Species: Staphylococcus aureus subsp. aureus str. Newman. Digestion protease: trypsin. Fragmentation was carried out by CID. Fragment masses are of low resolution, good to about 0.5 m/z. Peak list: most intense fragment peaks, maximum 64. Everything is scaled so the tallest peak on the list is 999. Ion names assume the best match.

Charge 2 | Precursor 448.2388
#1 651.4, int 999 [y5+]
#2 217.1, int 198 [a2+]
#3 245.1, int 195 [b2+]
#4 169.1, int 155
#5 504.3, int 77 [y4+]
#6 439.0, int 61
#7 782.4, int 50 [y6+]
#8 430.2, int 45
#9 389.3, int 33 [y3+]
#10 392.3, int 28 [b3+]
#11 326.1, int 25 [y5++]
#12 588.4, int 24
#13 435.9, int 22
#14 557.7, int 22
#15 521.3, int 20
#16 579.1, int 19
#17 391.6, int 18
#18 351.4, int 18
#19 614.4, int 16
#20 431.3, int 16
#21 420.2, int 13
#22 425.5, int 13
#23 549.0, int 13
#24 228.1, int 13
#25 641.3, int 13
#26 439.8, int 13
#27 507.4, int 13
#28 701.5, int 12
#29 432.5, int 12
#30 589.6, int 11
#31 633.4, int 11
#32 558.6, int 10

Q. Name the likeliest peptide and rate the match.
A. LMFDTLR
Est. probability: 0.99

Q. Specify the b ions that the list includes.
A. b2 and b3.